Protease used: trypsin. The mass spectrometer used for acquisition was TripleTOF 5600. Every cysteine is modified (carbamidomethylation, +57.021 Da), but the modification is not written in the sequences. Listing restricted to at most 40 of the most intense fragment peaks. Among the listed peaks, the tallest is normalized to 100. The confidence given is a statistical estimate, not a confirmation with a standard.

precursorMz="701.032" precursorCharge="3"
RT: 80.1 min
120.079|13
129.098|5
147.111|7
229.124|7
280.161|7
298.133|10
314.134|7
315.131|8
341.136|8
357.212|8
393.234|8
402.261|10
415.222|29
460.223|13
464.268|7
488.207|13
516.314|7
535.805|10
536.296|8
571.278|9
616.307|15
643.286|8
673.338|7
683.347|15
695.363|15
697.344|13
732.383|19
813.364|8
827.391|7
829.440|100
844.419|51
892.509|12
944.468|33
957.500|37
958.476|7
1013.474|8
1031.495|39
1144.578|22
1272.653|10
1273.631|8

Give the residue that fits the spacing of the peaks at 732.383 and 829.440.
The gap equals 97.057 and corresponds to proline (P), which has a residue mass of 97.053.

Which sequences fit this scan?
  DLKPENFLLSDPSENAALK, probability 0.99

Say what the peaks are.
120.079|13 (immonium F)
129.098|5 (unassigned)
147.111|7 (y1+)
229.124|7 (unassigned)
280.161|7 (unassigned)
298.133|10 (unassigned)
314.134|7 (int PSE)
315.131|8 (int ENA)
341.136|8 (unassigned)
357.212|8 (b3+)
393.234|8 (unassigned)
402.261|10 (unassigned)
415.222|29 (y8++)
460.223|13 (unassigned)
464.268|7 (unassigned)
488.207|13 (unassigned)
516.314|7 (y5+)
535.805|10 (b9++)
536.296|8 (unassigned)
571.278|9 (unassigned)
616.307|15 (unassigned)
643.286|8 (unassigned)
673.338|7 (unassigned)
683.347|15 (unassigned)
695.363|15 (parent-NH3+++)
697.344|13 (b6+)
732.383|19 (y7+)
813.364|8 (unassigned)
827.391|7 (b7-NH3+)
829.440|100 (y8+)
844.419|51 (b7+)
892.509|12 (unassigned)
944.468|33 (y9+)
957.500|37 (b8+)
958.476|7 (unassigned)
1013.474|8 (y10-H2O+)
1031.495|39 (y10+)
1144.578|22 (y11+)
1272.653|10 (b11+)
1273.631|8 (unassigned)